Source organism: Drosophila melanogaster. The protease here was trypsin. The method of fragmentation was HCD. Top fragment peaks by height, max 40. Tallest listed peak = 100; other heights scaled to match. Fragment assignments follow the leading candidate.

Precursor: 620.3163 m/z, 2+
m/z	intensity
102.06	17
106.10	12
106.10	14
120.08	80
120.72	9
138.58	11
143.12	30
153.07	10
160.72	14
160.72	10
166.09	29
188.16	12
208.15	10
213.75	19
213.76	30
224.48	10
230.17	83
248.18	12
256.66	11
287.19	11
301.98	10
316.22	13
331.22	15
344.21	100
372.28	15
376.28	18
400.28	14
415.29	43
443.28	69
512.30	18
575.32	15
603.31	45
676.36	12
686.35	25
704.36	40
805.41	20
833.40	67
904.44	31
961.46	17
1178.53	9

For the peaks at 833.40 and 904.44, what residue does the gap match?
That is a gap of 71.04, so it matches alanine (A) (residue mass 71.04).

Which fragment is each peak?
166.09 (y1+ +F), 344.21 (b1+ +[TMT6plex]-N), 443.28 (b2+ +V), 603.31 (b3+ +C[Carbamidomethyl]), 704.36 (b4+ +T), 833.40 (b5+ +E), 904.44 (b6+ +A), 961.46 (b7+ +G), 686.35 (b4-H2O+), 316.22 (a1+), 415.29 (a2+), 575.32 (a3+), 676.36 (a4+), 805.41 (a5+), 102.06 (Imm-E), 120.08 (Imm-F), 230.17 (whole tag)

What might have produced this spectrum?
#1 [TMT6plex]-NVC[Carbamidomethyl]TEAGLF, confident, 99%

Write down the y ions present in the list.
y1.

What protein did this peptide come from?
LP16188p (Rpt4-RA, C1C3F8), residues 362 to 370 (shared; other genes: 1).

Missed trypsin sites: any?
None.